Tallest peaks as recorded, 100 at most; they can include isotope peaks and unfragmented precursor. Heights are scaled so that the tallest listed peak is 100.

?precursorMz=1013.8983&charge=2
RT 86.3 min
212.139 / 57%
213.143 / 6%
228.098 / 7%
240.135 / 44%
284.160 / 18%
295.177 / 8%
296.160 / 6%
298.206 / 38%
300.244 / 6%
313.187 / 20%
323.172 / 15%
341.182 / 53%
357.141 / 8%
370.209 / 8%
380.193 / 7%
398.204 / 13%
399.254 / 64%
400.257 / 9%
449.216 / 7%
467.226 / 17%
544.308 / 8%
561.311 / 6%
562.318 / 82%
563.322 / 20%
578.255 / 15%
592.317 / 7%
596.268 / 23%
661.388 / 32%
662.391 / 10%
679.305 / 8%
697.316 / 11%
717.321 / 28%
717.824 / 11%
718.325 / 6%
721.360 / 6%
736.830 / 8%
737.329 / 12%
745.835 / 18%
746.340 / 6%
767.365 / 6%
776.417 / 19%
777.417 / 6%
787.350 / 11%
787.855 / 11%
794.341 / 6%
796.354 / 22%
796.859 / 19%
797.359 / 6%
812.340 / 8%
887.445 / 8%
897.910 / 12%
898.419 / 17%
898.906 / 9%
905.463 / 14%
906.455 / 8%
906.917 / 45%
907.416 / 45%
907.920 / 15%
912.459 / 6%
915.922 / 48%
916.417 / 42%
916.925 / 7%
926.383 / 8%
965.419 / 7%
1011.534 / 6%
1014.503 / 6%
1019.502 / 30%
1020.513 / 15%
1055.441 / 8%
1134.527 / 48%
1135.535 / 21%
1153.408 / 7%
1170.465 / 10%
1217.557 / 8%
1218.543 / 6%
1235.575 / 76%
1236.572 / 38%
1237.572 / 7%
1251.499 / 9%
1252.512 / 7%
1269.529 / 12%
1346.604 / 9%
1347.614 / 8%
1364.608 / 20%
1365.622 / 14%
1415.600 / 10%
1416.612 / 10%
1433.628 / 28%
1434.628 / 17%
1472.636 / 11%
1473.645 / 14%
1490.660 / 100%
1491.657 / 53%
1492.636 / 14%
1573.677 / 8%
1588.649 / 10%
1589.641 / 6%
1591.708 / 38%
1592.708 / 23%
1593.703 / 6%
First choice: GS[Phospho]LTGS[Phospho]ETDNEDVYTFK[Label:2H(4)]
Match confidence: 99%
Explained intensity: 61% | Bond coverage: 11 of 16 | From protein: GRB2-associated-binding protein 2 (GAB2, Q9UQC2) | Location: 280-296 | Protein's organism: Homo sapiens | Residues whose order the peaks leave open: G1-T4, G5-S6, F16-K17
Assignments: 240.135 b3-H3PO4; 298.206 y2; 341.182 b4-H3PO4; 398.204 b5-H3PO4; 399.254 y3; 400.257 y3 isotope; 544.308 y4-H2O; 562.318 y4; 563.322 y4 isotope; 661.388 y5; 662.391 y5 isotope; 717.321 y12-H3PO4(2+); 717.824 y12-H3PO4(2+) isotope; 718.325 y12-H3PO4(2+) 2nd isotope; 745.835 y13-H3PO4(2+); 746.340 y13-H3PO4(2+) isotope; 776.417 y6; 777.417 y6 isotope; 796.354 y14-H3PO4(2+); 796.859 y14-H3PO4(2+) isotope; 797.359 y14-H3PO4(2+) 2nd isotope; 887.445 y7-H2O; 905.463 y7; 1019.502 y8; 1020.513 y8 isotope; 1134.527 y9; 1135.535 y9 isotope; 1153.408 b11-H3PO4; 1217.557 y10-H2O; 1218.543 y10-NH3; 1235.575 y10; 1236.572 y10 isotope; 1237.572 y10 2nd isotope; 1346.604 y11-H2O; 1347.614 y11-H2O isotope; 1364.608 y11; 1365.622 y11 isotope; 1433.628 y12-H3PO4; 1434.628 y12-H3PO4 isotope; 1490.660 y13-H3PO4; 1491.657 y13-H3PO4 isotope; 1588.649 y13; 1589.641 y13 isotope; 1591.708 y14-H3PO4; 1592.708 y14-H3PO4 isotope; 1593.703 y14-H3PO4 2nd isotope

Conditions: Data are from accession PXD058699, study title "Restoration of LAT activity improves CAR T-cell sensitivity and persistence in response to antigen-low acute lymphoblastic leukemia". Sample species: Homo sapiens. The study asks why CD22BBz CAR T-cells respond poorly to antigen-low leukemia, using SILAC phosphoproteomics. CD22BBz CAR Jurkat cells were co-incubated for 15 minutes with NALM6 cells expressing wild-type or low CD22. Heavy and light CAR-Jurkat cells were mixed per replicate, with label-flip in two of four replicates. Experimental condition: strain: Jurkat (CD22BBz CAR clone) co-incubated with NALM6; material: cells; time: 15 min co-incubation; extract: phosphopeptides (TiO2 and Fe-NTA enrichment); fraction: high pH fraction 5. The peptides come from proteins digested with trypsin. Setup: Q Exactive HF-X, HCD.